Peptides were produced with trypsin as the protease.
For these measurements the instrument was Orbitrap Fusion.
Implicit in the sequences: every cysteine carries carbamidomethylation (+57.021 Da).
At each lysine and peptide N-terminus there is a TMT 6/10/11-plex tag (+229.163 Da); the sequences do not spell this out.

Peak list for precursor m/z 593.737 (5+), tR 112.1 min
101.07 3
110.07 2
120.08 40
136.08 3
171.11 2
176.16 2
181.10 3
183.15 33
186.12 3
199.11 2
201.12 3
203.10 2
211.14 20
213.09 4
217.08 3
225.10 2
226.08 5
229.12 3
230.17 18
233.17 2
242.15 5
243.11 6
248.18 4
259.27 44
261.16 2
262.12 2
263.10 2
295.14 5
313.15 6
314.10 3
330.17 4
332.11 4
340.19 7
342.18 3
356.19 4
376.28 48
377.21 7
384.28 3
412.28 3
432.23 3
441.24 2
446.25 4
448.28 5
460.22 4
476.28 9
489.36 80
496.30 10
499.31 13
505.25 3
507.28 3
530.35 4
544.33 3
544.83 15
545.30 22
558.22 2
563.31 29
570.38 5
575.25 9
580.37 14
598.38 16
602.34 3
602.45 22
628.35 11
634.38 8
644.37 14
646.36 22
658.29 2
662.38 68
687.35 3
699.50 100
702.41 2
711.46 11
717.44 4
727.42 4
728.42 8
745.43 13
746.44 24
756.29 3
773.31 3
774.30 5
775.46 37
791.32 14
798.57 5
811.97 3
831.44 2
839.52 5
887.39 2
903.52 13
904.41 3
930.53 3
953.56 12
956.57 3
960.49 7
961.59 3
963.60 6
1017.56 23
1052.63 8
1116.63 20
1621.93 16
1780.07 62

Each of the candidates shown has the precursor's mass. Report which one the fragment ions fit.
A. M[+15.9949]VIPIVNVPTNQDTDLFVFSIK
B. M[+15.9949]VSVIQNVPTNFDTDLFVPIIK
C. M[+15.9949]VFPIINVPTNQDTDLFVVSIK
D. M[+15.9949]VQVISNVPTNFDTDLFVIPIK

Which one? B, M[+15.9949]VSVIQNVPTNFDTDLFVPIIK. Matches (b and y ions) = 4 for A, 13 for B, 4 for C and 9 for D.

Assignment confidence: 99%
Interpreted peaks: 101.07 is Q immonium, 120.08 is F immonium, 171.11 is internal PT-CO, 181.10 is internal PT-H2O, 183.15 is internal PI-CO, 199.11 is internal PT, 201.12 is internal DL-CO, 211.14 is internal PI, 217.08 is internal DT, 229.12 is internal DL, 230.17 is whole tag, 233.17 is internal LF-CO, 242.15 is internal IQ, 243.11 is internal QN, 261.16 is internal LF, 262.12 is internal NF, 263.10 is internal FD, 295.14 is internal PTN-H2O, 313.15 is internal PTN, 314.10 is internal DTD-H2O, 330.17 is internal TDL, 332.11 is internal DTD, 342.18 is internal QNV, 356.19 is internal IQN, 376.28 is y1, 377.21 is b1, 412.28 is b2-CH4SO, 448.28 is a2, 460.22 is internal PTNF, 476.28 is b2, 489.36 is y2, 499.31 is b3-CH4SO, 545.30 is b3-H2O, 563.31 is b3, 575.25 is internal PTNFD, 598.38 is b4-CH4SO, 602.45 is y3, 634.38 is a4, 644.37 is b4-H2O, 662.38 is b4, 699.50 is y4, 711.46 is b5-CH4SO, 775.46 is b5, 798.57 is y5, 839.52 is b6-CH4SO, 903.52 is b6, 953.56 is b7-CH4SO, 1017.56 is b7, 1052.63 is b8-CH4SO, 1116.63 is b8